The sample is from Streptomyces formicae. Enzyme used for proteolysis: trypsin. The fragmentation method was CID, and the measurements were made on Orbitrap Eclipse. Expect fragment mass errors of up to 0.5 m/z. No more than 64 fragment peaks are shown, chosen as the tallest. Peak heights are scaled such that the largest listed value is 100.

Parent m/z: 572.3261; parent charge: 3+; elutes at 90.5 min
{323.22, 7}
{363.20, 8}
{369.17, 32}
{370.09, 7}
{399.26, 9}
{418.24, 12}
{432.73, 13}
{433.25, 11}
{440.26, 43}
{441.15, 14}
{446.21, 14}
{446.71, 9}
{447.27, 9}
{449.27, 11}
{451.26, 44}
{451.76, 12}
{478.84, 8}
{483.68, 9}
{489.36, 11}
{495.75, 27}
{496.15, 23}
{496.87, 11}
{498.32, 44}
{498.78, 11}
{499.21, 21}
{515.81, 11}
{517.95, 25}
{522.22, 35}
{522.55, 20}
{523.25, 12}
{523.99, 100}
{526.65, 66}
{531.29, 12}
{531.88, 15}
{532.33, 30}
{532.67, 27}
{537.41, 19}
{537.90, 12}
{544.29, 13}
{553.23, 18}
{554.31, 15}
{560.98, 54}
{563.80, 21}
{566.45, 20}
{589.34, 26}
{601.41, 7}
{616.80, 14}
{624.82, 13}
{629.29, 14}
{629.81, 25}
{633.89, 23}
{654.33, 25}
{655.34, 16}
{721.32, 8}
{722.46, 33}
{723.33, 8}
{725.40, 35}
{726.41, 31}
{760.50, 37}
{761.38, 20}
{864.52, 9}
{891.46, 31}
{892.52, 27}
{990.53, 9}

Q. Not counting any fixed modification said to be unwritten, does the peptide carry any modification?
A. Yes; a TMTpro tag on the N-terminus.

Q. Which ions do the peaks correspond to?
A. 369.17 y3 +GHR; 440.26 y4 +A; 553.23 y5 +I; 654.33 y6 +T; 725.40 y7 +A; 363.20 y7++; 433.25 b1 +[TMTpro]-Q; 532.33 b2 +V; 323.22 b3++ +L; 760.50 b4 +D; 891.46 b5 +M; 990.53 b6 +V; 495.75 b6++; 531.29 b7++ +A; 522.22 b7-H2O++; 566.45 precursor-H2O+++; 370.09 y3 isotope; 441.15 y4 isotope; 761.38 b4 isotope

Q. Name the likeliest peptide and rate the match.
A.
#1 [TMTpro]-QVLDMVATIAGHR, confident, 99%